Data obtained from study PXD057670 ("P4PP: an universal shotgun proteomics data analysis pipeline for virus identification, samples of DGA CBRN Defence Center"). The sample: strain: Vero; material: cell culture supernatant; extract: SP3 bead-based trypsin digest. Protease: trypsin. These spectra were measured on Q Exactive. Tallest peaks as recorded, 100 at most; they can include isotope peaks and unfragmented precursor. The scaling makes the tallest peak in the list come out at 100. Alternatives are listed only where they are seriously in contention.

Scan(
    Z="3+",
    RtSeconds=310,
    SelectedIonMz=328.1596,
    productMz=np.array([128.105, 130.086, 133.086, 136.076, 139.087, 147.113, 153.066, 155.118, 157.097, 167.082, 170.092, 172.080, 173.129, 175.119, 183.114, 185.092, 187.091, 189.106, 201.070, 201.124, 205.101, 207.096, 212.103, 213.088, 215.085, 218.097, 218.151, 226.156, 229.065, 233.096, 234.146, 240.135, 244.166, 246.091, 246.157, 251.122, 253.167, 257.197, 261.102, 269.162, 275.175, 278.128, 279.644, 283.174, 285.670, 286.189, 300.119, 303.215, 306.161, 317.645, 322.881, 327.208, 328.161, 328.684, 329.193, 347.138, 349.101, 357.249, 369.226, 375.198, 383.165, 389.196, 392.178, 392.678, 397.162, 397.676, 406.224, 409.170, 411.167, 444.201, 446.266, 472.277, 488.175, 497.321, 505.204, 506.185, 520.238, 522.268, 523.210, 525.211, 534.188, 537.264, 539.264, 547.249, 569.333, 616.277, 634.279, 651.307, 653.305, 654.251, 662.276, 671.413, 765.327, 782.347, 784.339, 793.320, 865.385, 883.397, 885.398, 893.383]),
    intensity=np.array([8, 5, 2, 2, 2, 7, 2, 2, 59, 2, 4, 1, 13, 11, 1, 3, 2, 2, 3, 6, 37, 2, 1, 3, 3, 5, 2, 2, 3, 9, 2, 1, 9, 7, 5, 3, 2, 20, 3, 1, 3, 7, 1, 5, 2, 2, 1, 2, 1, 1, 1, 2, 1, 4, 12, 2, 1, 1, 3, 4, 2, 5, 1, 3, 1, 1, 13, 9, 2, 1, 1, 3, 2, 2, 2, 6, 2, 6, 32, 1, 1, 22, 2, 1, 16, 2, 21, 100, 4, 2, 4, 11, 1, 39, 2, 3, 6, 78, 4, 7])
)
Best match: VTMNMCRK
Estimated confidence: 0.99
Calculated mass: 981.4558 Da | Intensity explained: 54% | Bonds covered: 7 of 7 | Protein: Alpha-2-macroglobulin (A2M, Q7SIH1) | Location: 264-271 | Neutral mass: 981.457 Da | Order not fixed by the main ion series: none
Fragment matches: 147.113: y1 | 303.215: y2 | 406.224: y3 | 537.264: y4 | 651.307: y5 | 782.347: y6 | 883.397: y7 | 201.124: b2 | 130.086: y1-NH3 | 286.189: y2-NH3 | 389.196: y3-NH3 | 520.238: y4-NH3 | 634.279: y5-NH3 | 317.645: y5-NH3²⁺ | 765.327: y6-NH3 | 383.165: y6-NH3²⁺ | 865.385: y7-H2O | 183.114: b2-H2O | 173.129: a2 | 328.161: p³⁺ | 205.101: int. TM-CO | 215.085: int. TM-H2O | 218.097: int. MN-CO | 233.096: int. TM | 246.091: int. MN | 347.138: int. TMN | 349.101: int. NMC | 505.204: int. NMCR